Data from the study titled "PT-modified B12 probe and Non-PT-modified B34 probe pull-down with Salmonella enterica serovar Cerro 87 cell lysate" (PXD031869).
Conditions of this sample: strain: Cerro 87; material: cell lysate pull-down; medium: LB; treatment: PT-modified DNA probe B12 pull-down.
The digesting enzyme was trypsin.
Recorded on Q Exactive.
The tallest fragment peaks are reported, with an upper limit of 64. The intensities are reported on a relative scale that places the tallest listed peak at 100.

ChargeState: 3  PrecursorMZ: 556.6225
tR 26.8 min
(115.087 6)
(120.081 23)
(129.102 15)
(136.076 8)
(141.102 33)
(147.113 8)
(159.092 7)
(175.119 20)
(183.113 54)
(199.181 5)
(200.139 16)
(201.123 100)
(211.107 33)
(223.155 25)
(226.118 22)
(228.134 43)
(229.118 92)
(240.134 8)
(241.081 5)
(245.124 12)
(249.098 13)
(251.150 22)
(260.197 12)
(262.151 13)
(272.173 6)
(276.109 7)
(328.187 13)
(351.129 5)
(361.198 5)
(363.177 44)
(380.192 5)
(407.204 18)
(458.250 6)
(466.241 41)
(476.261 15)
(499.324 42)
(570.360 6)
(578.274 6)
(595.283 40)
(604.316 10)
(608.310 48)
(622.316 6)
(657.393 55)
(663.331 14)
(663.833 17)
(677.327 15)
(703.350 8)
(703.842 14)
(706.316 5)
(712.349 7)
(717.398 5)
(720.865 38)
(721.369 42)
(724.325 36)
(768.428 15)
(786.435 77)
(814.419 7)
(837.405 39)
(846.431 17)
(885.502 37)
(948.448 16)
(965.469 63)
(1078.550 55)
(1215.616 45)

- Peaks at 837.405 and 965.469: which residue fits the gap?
  Between the peaks lies a gap of 128.064, matching glutamine (Q), for which the residue mass is 128.059.

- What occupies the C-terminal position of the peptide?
  Arginine, symbol R.

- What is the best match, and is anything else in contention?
  INPQHIQLEEGFSR (0.99)

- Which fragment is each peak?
  - y1, 175.119
- y2, 262.151
- y4, 466.241
- y5, 595.283
- y6, 724.325
- y7, 837.405
- y8, 965.469
- y9, 1078.550
- y10, 1215.616
- y10++, 608.310
- y12++, 720.865
- b2, 228.134
- y2-NH3, 245.124
- y6-H2O, 706.316
- y8-NH3, 948.448
- y11-H2O++, 663.331
- y12-NH3++, 712.349
- b2-NH3, 211.107
- b7-NH3, 814.419
- a2, 200.139
- internal HI-CO, 223.155
- internal PQ, 226.118
- internal HI, 251.150
- internal PQH, 363.177
- internal PQHI, 476.261
- internal PQHIQ, 604.316
- imm. F, 120.081
- y11-H2O++ M+1, 663.833
- y12++ M+1, 721.369
Probable co-eluting peptide: DLVESAPAALK [z=2] - y1 147.113, b2 229.118, y2 260.197, b3 328.187, y5 499.324, y6 570.360, y7 657.393, y8 786.435, y9 885.502